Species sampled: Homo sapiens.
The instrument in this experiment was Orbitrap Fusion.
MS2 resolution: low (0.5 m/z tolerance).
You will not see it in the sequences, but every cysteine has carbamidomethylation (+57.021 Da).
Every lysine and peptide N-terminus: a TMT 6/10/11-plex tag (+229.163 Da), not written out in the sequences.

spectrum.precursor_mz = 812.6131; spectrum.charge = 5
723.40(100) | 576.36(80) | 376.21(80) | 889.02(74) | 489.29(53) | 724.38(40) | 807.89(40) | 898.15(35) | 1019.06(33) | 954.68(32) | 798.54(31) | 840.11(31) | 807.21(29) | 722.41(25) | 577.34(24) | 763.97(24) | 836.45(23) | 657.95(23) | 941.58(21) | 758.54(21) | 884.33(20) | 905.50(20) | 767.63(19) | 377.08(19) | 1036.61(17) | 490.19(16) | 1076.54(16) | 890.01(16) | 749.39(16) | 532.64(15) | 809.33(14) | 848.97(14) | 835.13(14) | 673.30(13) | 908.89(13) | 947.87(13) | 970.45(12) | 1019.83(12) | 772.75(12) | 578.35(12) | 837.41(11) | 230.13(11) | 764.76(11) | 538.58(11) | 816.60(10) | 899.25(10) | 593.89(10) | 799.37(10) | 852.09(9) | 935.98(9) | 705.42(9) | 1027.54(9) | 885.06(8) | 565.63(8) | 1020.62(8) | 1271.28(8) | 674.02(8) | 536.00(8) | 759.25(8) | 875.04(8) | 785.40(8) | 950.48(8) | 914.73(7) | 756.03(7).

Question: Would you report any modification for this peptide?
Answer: Modified: yes (phosphorylation on S3).

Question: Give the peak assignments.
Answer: 376.21 [y1 +K]; 489.29 [y2 +L]; 576.36 [y3 +S]; 723.40 [y4 +F]; 836.45 [y5 +I]; 1036.61 [y7 +SL]; 954.68 [y15++]; 593.89 [b6++]; 657.95 [b7++ +Q]; 722.41 [b8++ +E]; 772.75 [b9++ +T]; 816.60 [b10++ +S]; 1019.06 [b13++ +YIE]; 705.42 [y4-H2O]; 673.30 [b8-H3PO4++]; 767.63 [b10-H3PO4++]; 848.97 [b11-H3PO4++]; 905.50 [b12-H3PO4++]; 970.45 [b13-H3PO4++]; 1027.54 [b14-H3PO4++]; 1076.54 [y17++ or b14++]; 377.08 [y1 M+1]; 490.19 [y2 M+1]; 577.34 [y3 M+1]; 724.38 [y4 M+1]; 837.41 [y5 M+1]

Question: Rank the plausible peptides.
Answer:
* KLS[Phospho]DFGQETSYIEDNCNQNGAISLIFSLK: 98%

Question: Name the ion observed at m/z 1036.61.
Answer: m/z 1036.61: y7, the last 7 residues (SLIFSLK), charge 1+.

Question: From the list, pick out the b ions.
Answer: b6, b7, b8, b9, b10 and b13.

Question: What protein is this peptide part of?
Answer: Phenylalanine-4-hydroxylase (PAH, P00439), residues 14 to 42.

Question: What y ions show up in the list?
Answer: y1, y2, y3, y4, y5, y7 and y15.